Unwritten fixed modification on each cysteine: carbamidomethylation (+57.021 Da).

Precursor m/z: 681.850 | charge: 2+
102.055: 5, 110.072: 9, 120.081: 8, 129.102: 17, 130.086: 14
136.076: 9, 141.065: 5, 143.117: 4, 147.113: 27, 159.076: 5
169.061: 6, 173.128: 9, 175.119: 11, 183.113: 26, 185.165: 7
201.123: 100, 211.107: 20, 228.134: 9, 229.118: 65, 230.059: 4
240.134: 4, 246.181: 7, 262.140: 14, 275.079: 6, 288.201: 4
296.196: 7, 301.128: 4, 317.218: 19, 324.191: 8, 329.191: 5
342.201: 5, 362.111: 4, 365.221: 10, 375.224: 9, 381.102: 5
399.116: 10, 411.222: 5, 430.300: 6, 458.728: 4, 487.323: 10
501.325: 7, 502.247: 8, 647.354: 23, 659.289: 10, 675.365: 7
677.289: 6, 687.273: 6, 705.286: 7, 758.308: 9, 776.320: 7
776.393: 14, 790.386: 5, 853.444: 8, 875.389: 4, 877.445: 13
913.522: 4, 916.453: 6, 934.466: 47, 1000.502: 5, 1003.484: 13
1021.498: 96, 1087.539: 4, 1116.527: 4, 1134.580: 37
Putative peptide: EVLSGTECGIAVK
How sure: likely, 75%
Peak annotations: 147.113 is y1, 246.181 is y2, 317.218 is y3, 430.300 is y4, 487.323 is y5, 647.354 is y6, 776.393 is y7, 877.445 is y8, 934.466 is y9, 1021.498 is y10, 1134.580 is y11, 229.118 is b2, 342.201 is b3, 129.102 is y1-18, 130.086 is y1-17, 916.453 is y9-18, 458.728 is y9-18^2+, 1003.484 is y10-18, 502.247 is y10-18^2+, 211.107 is b2-18, 324.191 is b3-18, 411.222 is b4-18, 102.055 is a1, 201.123 is a2, 141.065 is int(GT-18), 159.076 is int(GT)

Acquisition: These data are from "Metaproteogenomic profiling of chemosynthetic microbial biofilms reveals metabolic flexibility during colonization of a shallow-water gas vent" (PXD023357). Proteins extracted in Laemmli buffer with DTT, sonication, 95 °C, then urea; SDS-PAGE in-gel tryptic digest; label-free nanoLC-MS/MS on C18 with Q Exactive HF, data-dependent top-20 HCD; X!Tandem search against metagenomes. Sample details: organism: microbial mat metagenome (Epsilon- and Gammaproteobacteria); material: filamentous microbial biofilm; setting: shallow-water marine gas vent, about 3 m depth; extract: total protein, Laemmli buffer and urea, in-gel trypsin digest; method: label-free nanoLC-MS/MS, C18, Q Exactive HF, data-dependent acquisition. Digestion enzyme: trypsin.